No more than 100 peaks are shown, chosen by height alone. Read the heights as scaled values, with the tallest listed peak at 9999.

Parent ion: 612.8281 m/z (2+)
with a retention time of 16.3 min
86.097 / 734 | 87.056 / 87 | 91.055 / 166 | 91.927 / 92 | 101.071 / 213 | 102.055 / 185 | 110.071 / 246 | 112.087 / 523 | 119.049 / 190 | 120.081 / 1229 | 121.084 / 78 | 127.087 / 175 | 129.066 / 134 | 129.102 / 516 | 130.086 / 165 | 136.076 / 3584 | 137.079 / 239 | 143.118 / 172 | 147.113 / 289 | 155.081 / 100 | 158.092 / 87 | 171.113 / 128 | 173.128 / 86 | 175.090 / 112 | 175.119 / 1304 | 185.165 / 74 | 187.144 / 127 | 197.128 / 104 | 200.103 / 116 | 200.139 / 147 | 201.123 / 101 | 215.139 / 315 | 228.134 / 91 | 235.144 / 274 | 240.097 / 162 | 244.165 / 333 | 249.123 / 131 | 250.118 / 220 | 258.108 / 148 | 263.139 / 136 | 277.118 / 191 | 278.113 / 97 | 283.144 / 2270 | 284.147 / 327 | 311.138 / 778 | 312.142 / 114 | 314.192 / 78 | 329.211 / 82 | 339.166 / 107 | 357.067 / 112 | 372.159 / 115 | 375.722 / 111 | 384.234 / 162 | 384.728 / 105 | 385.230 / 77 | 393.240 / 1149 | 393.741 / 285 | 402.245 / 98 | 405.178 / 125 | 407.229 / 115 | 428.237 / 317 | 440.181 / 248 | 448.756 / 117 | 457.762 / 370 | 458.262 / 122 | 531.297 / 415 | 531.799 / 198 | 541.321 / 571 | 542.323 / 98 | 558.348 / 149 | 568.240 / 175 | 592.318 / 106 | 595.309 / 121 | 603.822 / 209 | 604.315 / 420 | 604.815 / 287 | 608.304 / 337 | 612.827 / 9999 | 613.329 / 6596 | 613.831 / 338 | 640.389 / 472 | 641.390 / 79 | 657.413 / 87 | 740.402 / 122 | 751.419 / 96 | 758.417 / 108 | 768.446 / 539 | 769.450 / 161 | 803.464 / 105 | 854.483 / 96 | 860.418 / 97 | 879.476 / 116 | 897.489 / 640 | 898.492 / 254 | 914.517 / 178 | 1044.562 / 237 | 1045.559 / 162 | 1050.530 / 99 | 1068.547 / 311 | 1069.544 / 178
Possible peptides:
1. YFEQVLNRR, probability 99%
Formula: C55H85N17O15
Calculated monoisotopic mass: 1223.6411 Da
Precursor mass error: +0.4 ppm
Share of listed intensity explained: 85%
From protein: Pseudaminic acid synthase (Cthe_2229, A3DHK2)
Species: Acetivibrio thermocellus
Measured neutral mass: 1223.642 Da
Fragment matches:
86.097: imm L/I
87.056: imm N
101.071: imm Q
102.055: imm E
112.087: imm R-NH3
120.081: imm F
121.084: imm F isotope
136.076: imm Y
137.079: imm Y isotope
158.092: y1-NH3
175.119: y1
200.139: internal QV-CO
228.134: internal QV
240.097: internal EQ-H2O
249.123: internal FE-CO
258.108: internal EQ
277.118: internal FE
283.144: a2
284.147: a2 isotope
311.138: b2
312.142: b2 isotope
314.192: y2-NH3
329.211: y5^2+
384.234: internal LNR
384.728: y6-NH3^2+
385.230: y6-NH3^2+ isotope
393.240: y6^2+
393.741: y6^2+ isotope
405.178: internal FEQ
428.237: y3-NH3
440.181: b3
448.756: y7-H2O^2+
457.762: y7^2+
458.262: y7^2+ isotope
531.297: y8^2+
531.799: y8^2+ isotope
541.321: y4-NH3
542.323: y4-NH3 isotope
558.348: y4
568.240: b4
603.822: parent-H2O^2+
604.315: parent-NH3^2+
604.815: parent-NH3^2+ isotope
612.827: parent^2+
613.329: parent^2+ isotope
613.831: parent^2+ 2nd isotope
640.389: y5-NH3
641.390: y5-NH3 isotope
657.413: y5
768.446: y6-NH3
769.450: y6-NH3 isotope
897.489: y7-NH3
898.492: y7-NH3 isotope
914.517: y7
1044.562: y8-NH3
1045.559: y8-NH3 isotope
1050.530: b8

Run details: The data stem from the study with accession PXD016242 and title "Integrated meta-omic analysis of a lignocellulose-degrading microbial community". The sample: organism: SEM1b microbial consortium (Ruminiclostridium thermocellum, Coprothermobacter proteolyticus, Methanothermobacter thermautotrophicus and others); material: cells from culture; medium: spruce cellulose medium; time: 13 h. Protease for the digest: trypsin. Fragment spectra were generated by HCD and measured on Q Exactive.